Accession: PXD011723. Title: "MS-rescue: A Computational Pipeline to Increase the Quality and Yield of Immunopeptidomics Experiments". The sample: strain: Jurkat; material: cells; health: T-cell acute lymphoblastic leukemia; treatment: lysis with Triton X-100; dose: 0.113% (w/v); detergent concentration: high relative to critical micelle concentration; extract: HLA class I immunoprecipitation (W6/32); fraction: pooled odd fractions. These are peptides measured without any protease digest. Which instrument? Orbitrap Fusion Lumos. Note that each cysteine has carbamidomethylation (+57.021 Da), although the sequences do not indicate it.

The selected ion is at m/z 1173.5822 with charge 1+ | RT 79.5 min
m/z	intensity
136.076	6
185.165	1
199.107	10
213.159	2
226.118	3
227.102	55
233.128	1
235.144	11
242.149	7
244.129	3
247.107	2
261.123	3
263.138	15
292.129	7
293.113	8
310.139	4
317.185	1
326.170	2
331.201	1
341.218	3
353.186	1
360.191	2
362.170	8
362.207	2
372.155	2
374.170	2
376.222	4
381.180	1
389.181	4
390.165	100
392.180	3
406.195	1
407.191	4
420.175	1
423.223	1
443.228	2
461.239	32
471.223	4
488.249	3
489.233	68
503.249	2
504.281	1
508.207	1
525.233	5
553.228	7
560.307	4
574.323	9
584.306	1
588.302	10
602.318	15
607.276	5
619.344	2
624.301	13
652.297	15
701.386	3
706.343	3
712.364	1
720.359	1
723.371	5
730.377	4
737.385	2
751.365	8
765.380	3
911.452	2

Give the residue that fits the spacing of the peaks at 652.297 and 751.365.
The gap is 99.068, which matches valine (V), residue mass 99.068.

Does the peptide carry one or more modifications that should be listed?
No, there is none to report.

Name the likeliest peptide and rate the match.
VYPEYVIQY 99%

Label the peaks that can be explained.
imm Y 136.08, a(2) 235.14, b(2) 263.14, y(2)-H2O 292.13, y(2) 310.14, internal VIQ 341.22, b(3) 360.19, internal YPE-H2O 372.16, internal EYV-H2O 374.17, internal YVI 376.22, internal YPE 390.17, internal EYV 392.18, y(3) 423.22, a(4) 461.24, b(4)-H2O 471.22, b(4) 489.23, y(4)-H2O 504.28, internal YPEY 553.23, internal PEYVI 602.32, a(5) 624.30, b(5) 652.30, a(6) 723.37, internal PEYVIQ 730.38, b(6) 751.37, y(7) 911.45